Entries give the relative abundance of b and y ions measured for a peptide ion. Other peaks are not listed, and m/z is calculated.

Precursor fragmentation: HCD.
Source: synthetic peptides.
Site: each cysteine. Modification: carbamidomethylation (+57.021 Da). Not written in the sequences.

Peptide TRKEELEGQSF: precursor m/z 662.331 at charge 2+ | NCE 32
166.086 (rel. 59) y1
253.118 (rel. 94) y2
258.156 (rel. 11) b2
322.672 (rel. 1) b5 2+
379.214 (rel. 6) b6 2+
381.177 (rel. 5) y3
386.251 (rel. 8) b3
438.198 (rel. 2) y4
443.735 (rel. 15) b7 2+
472.246 (rel. 12) b8 2+
515.294 (rel. 17) b4
536.275 (rel. 39) b9 2+
567.241 (rel. 3) y5
579.791 (rel. 31) b10 2+
644.336 (rel. 50) b5
680.325 (rel. 1) y6
757.420 (rel. 46) b6
886.463 (rel. 100) b7
943.484 (rel. 50) b8
1066.505 (rel. 3) y9
1071.543 (rel. 68) b9
1158.575 (rel. 7) b10

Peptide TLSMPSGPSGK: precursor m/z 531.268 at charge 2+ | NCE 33
147.113 (rel. 13) y1
204.134 (rel. 4) y2
215.139 (rel. 58) b2
291.166 (rel. 1) y3
302.171 (rel. 24) b3
315.166 (rel. 14) y7 2+
380.687 (rel. 2) y8 2+
388.219 (rel. 11) y4
433.212 (rel. 1) b4
445.241 (rel. 14) y5
532.273 (rel. 30) y6
629.325 (rel. 100) y7
674.318 (rel. 2) b7
760.366 (rel. 13) y8
847.398 (rel. 68) y9
915.424 (rel. 1) b10
960.482 (rel. 1) y10

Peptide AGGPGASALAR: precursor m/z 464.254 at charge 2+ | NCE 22
129.066 (rel. 2) b2
175.119 (rel. 2) y1
186.087 (rel. 4) b3
246.156 (rel. 4) y2
283.140 (rel. 6) b4
340.162 (rel. 9) b5
359.240 (rel. 4) y3
371.714 (rel. 100) y8 2+
400.225 (rel. 69) y9 2+
411.199 (rel. 17) b6
428.735 (rel. 11) y10 2+
430.277 (rel. 9) y4
498.231 (rel. 2) b7
517.309 (rel. 40) y5
569.268 (rel. 1) b8
588.346 (rel. 11) y6
645.368 (rel. 16) y7
682.352 (rel. 1) b9
742.421 (rel. 6) y8
753.389 (rel. 1) b10
799.442 (rel. 3) y9
856.464 (rel. 2) y10

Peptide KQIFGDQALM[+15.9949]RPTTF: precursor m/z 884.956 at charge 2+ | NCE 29
257.161 (rel. 44) b2
267.134 (rel. 16) y2
370.245 (rel. 100) b3
465.234 (rel. 37) y4
517.313 (rel. 46) b4
574.335 (rel. 16) b5
621.336 (rel. 48) y5
652.843 (rel. 12) b11 2+
689.362 (rel. 71) b6
751.893 (rel. 19) b13 2+
756.879 (rel. 13) y13 2+
768.371 (rel. 39) y6
802.417 (rel. 52) b14 2+
820.909 (rel. 24) y14 2+
881.455 (rel. 38) y7
888.457 (rel. 35) b8
952.492 (rel. 50) y8
1001.541 (rel. 19) b9
1080.551 (rel. 65) y9
1148.577 (rel. 10) b10
1195.578 (rel. 22) y10
1252.599 (rel. 63) y11
1304.678 (rel. 9) b11
1399.667 (rel. 77) y12
1512.752 (rel. 37) y13

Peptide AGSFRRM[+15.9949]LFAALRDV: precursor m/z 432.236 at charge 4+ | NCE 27
118.086 (rel. 18) y1
338.188 (rel. 10) b6 2+
389.214 (rel. 31) y3
468.248 (rel. 22) b8 2+
502.298 (rel. 61) y4
504.282 (rel. 13) y12 3+
533.293 (rel. 35) y13 3+
541.782 (rel. 43) b9 2+
552.300 (rel. 100) y14 3+
573.336 (rel. 53) y5
577.300 (rel. 56) b10 2+
612.819 (rel. 21) b11 2+
644.373 (rel. 20) y6
747.412 (rel. 10) b13 2+
791.441 (rel. 7) y7

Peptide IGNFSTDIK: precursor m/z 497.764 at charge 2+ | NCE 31
147.113 (rel. 25) y1
171.113 (rel. 25) b2
260.197 (rel. 35) y2
285.156 (rel. 15) b3
375.224 (rel. 5) y3
476.271 (rel. 14) y4
563.304 (rel. 37) y5
710.372 (rel. 24) y6
735.331 (rel. 11) b7
824.415 (rel. 26) y7
881.436 (rel. 100) y8

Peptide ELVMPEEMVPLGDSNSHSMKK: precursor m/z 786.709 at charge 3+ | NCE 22
147.113 (rel. 3) y1
243.134 (rel. 13) b2
275.208 (rel. 4) y2
342.202 (rel. 15) b3
473.243 (rel. 6) b4
650.819 (rel. 6) y12 2+
943.443 (rel. 100) y17 2+
1008.963 (rel. 30) y18 2+
1058.490 (rel. 18) b9
1058.497 (rel. 18) y19 2+
1155.542 (rel. 6) b10
1203.579 (rel. 6) y11
1300.631 (rel. 6) y12

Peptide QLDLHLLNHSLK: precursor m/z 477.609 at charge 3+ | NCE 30
147.113 (rel. 49) y1
242.150 (rel. 4) b2
242.648 (rel. 6) y4 2+
260.197 (rel. 22) y2
299.669 (rel. 3) y5 2+
347.229 (rel. 33) y3
356.211 (rel. 23) y6 2+
412.753 (rel. 27) y7 2+
481.283 (rel. 100) y8 2+
484.288 (rel. 23) y4
537.825 (rel. 40) y9 2+
595.338 (rel. 88) y10 2+
598.331 (rel. 52) y5
642.857 (rel. 5) b11 2+
651.880 (rel. 26) y11 2+
711.415 (rel. 73) y6
824.499 (rel. 56) y7
961.558 (rel. 4) y8

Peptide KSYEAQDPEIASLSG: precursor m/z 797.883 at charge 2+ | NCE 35
163.071 (rel. 30) y2
216.134 (rel. 3) b2
276.155 (rel. 9) y3
363.187 (rel. 3) y4
379.198 (rel. 3) b3
411.685 (rel. 4) b7 2+
434.225 (rel. 2) y5
460.211 (rel. 13) b8 2+
508.240 (rel. 12) b4
524.733 (rel. 18) b9 2+
579.277 (rel. 13) b5
581.275 (rel. 10) b10 2+
616.793 (rel. 4) b11 2+
660.309 (rel. 3) b12 2+
707.336 (rel. 18) b6
773.404 (rel. 2) y8
822.363 (rel. 71) b7
1048.458 (rel. 100) b9
1161.542 (rel. 14) b10
1232.579 (rel. 7) b11
1319.611 (rel. 7) b12

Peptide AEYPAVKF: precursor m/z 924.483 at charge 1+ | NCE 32
201.087 (rel. 26) b2
294.181 (rel. 75) y2
364.150 (rel. 43) b3
393.250 (rel. 25) y3
461.203 (rel. 30) b4
532.240 (rel. 58) b5
561.340 (rel. 100) y5
631.309 (rel. 37) b6
724.403 (rel. 31) y6